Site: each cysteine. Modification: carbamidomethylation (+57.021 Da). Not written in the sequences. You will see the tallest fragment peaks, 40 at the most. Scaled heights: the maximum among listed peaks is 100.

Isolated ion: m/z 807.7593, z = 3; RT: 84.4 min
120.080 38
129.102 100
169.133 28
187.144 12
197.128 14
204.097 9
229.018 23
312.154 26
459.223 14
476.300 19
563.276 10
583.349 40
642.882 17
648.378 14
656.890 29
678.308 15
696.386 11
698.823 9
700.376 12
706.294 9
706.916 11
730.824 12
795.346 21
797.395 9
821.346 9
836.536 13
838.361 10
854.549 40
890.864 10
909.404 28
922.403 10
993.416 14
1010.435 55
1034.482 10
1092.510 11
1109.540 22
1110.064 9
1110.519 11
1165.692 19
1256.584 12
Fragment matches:
204.097,y_2
838.361,y_7
909.404,y_8
1010.435,y_9
1256.584,y_11
854.549,b_8
476.300,b_9^2+
1165.692,b_11
583.349,b_11^2+
656.890,b_12^2+
706.294,y_6-NH3
821.346,y_7-NH3
993.416,y_9-NH3
836.536,b_8-H2O
648.378,b_12-NH3^2+
169.133,internal PV-CO
197.128,internal PV
312.154,internal PVD
459.223,internal PVDF
120.080,imm F
Candidates:
#1 KNGVKITLPVDFVTADKFDENA: 0.90
PTMs: none | Mass error: -1.1 ppm | Share of listed intensity explained: 56% | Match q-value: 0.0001 | Protein's organism: Homo sapiens | Neutral mass: 2420.256 Da | Order not fixed by the main ion series: K1-L8, V10-D11, D16-E20, N21-A22

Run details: The biological material was derived from Homo sapiens. The sample was digested using Lys-N. Instrument: Orbitrap Eclipse, HCD.